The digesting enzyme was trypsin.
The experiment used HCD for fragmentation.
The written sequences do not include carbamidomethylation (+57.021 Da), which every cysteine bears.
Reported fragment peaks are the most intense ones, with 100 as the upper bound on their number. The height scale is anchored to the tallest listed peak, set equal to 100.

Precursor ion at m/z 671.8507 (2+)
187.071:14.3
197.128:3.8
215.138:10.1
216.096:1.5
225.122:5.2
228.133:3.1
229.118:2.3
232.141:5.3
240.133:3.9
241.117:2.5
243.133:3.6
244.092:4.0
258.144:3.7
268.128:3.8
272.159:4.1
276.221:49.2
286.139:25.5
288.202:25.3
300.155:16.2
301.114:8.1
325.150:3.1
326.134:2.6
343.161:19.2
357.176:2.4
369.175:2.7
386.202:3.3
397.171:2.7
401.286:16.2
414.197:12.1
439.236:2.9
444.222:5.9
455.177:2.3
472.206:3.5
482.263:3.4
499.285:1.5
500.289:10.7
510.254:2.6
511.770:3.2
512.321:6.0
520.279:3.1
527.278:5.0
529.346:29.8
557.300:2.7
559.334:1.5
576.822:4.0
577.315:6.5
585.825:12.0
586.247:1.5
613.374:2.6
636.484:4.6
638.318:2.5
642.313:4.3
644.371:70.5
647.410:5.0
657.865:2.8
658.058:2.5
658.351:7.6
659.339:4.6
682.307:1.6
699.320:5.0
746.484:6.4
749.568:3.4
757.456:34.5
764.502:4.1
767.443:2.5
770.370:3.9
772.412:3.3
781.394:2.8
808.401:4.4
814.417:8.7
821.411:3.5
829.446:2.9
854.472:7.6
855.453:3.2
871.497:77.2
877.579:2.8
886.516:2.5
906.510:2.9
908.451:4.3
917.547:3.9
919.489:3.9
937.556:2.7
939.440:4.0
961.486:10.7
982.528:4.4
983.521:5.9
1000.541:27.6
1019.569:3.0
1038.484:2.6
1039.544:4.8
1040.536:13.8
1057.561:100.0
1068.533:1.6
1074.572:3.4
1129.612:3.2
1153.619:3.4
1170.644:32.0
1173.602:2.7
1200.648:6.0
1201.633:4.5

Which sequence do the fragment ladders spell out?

The neutral mass of the precursor (m/z 671.8507, 2+) is 1341.687 Da.

y ladder, read from the C-terminal end, beginning with water plus a proton (19.018):
y2 288.202: +269.184 = a gap consistent with L/I + R
y3 401.286: +113.084 = L/I
y4 529.346: +128.060 = Q
y5 644.371: +115.025 = D
y6 757.456: +113.085 = L/I
y7 871.497: +114.041 = N
y8 1000.541: +129.044 = E
y9 1057.561: +57.020 = G
y10 1170.644: +113.083 = L/I
Gap from the last y ion to MH+: 172.05 = a gap consistent with D + G

b ions read from the N-terminal end; the starting point is a proton (1.007):
b2 286.139: +285.132 = a gap consistent with E + R, or V + W
b3 343.161: +57.022 = G
b4 472.206: +129.045 = E
b5 586.247: +114.041 = N

Partial sequence: [gap 172.05]LGENLDQL[gap 269.184]. Mass does not tell L from I, so L stands for either.

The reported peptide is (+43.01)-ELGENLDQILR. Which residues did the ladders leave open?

The gap of 172.05 is (+43.01)-E, calculated 172.048.
The gap of 269.184 is LR, calculated 269.185.
Whole peptide: calculated 1341.689 Da, measured 1341.687.

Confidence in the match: firm, 99%
Fragment assignments: [(1057.561, "y(9)"), (871.497, "y(7)"), (644.371, "y(5)"), (757.456, "y(6)"), (1170.644, "y(10)"), (529.346, "y(4)"), (1000.541, "y(8)"), (286.139, "b(2)"), (288.202, "y(2)"), (343.161, "b(3)"), (401.286, "y(3)"), (300.155, "int LGE"), (187.071, "int GE"), (1040.536, "y(9)-NH3"), (414.197, "int LGEN"), (585.825, "y(10)^2+"), (301.114, "int GEN"), (854.472, "y(7)-NH3"), (577.315, "y(10)-NH3^2+"), (512.321, "y(4)-NH3"), (983.521, "y(8)-NH3"), (1039.544, "y(9)-H2O"), (982.528, "y(8)-H2O"), (576.822, "y(10)-H2O^2+"), (244.092, "int EN"), (268.128, "b(2)-H2O"), (258.144, "a(2)"), (472.206, "b(4)"), (1153.619, "y(10)-NH3"), (520.279, "y(9)-H2O^2+"), (228.133, "int NL"), (325.150, "b(3)-H2O"), (357.176, "int ENL"), (229.118, "int LD"), (682.307, "b(6)-NH3"), (586.247, "b(5)"), (216.096, "int EN-CO")]